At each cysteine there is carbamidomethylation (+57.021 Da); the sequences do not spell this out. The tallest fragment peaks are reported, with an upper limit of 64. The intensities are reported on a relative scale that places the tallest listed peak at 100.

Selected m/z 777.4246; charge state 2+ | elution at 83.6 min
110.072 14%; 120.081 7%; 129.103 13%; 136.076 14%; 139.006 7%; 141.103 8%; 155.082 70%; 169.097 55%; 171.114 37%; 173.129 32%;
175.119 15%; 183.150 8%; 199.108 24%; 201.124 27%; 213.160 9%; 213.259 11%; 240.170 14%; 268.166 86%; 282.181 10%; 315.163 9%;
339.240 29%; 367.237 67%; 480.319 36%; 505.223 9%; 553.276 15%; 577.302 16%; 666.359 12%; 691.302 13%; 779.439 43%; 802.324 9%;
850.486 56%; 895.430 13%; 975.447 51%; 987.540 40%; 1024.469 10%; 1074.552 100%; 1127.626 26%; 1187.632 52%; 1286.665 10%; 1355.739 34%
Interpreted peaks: 505.223: y5, 691.302: y6 +W, 975.447: y9 +GVQ, 1286.665: y12 +VIV, 155.082: b2 +PG, 268.166: b3 +I, 367.237: b4 +V, 480.319: b5 +I, 129.103: y1-H2O, 315.163: y3-H2O, 802.324: y7-NH3, 240.170: a3, 339.240: a4
Best match: PGIVIVGVQWGDEGK
Reliability: good
Mods: none; Chemical formula: C71H112N18O21; Share of listed intensity explained: 37%; Order not fixed by the main ion series: P1-G2, G7-Q9, G11-K15

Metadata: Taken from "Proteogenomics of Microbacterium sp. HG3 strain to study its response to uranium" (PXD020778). Sample from Microbacterium sp. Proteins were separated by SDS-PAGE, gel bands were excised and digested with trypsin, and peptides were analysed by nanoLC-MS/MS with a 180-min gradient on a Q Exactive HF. The sample: strain: HG3. The digest was prepared with trypsin. Run on Q Exactive HF.